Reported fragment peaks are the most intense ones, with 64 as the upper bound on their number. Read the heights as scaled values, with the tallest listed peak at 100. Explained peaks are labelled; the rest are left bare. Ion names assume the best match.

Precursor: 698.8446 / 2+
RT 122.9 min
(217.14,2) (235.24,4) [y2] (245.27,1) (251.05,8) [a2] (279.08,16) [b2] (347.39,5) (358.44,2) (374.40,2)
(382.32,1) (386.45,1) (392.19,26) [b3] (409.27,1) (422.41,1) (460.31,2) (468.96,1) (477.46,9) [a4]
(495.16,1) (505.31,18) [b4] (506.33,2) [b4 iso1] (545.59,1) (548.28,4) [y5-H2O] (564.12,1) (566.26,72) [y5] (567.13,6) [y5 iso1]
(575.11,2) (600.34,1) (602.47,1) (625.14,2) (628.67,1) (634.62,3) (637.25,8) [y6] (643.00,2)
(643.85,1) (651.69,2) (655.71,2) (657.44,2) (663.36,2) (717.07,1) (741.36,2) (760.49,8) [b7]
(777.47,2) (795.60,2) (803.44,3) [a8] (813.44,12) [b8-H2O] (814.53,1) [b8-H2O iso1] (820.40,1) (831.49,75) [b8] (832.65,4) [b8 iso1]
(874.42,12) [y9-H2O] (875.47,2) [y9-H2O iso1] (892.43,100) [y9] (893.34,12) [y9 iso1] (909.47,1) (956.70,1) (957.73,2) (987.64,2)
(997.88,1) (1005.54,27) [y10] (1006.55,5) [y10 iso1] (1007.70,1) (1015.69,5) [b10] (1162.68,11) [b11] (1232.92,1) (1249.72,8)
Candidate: FMILPTGAPSFSE
Estimated confidence: high
PTMs: none; Chemical formula: C65H97N13O19S; Error: +0.1 ppm; Share of listed intensity explained: 87%; Bond coverage: 7 of 12; Measured neutral mass: 1395.675 Da

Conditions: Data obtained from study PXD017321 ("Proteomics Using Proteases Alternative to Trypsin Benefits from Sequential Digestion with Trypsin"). organism=Schizosaccharomyces pombe OY26. Conditions of this sample: strain: oy26; material: whole cell lysate; extract: in-gel digest with GluC. Protease used: Glu-C. The fragmentation method was CID, and the measurements were made on LTQ Orbitrap Elite. Fragment m/z values are accurate only to about 0.5.